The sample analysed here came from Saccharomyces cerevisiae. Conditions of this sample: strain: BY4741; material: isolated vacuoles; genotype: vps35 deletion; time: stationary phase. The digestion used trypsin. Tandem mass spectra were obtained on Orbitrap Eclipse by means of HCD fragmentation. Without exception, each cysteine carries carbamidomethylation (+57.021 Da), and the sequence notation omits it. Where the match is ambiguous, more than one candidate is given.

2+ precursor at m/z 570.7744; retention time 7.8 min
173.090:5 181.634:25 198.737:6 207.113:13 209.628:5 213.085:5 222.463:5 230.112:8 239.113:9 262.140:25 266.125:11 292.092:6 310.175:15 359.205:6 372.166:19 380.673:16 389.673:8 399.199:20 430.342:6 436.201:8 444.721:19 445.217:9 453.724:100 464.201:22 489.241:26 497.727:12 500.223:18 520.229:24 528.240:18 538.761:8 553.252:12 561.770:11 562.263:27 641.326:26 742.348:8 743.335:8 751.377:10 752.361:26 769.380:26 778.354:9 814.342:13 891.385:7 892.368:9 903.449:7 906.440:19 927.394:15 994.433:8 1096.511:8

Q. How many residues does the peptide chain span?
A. Its length is 9 residues.

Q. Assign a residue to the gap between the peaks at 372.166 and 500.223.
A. The two peaks differ by 128.057; this matches glutamine (Q), residue mass 128.059.

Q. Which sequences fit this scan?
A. YAHQIEHDK
Confidence: 0.99
Could also be: n/a

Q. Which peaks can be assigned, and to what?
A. a2 at 207.113, y2 at 262.140, HQ internal at 266.125, b3 at 372.166, y3 at 399.199, y7-H2O++ at 444.721, y7++ at 453.724, y8++ at 489.241, b8++ at 497.727, b4 at 500.223, y4 at 528.240, prec-H2O++ at 561.770, prec-NH3++ at 562.263, y5 at 641.326, b6 at 742.348, y6-H2O at 751.377, y6-NH3 at 752.361, y6 at 769.380, y7 at 906.440, b8 at 994.433

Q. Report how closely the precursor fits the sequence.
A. That is an error of -1.5 ppm, since the calculated m/z is 570.7753.

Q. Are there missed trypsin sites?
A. None were missed.

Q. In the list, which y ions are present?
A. y2, y3, y4, y5, y6, y7 and y8.

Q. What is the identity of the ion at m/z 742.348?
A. The peak at m/z 742.348 is the ion b6, which here means the first 6 residues (YAHQIE), charge 1+.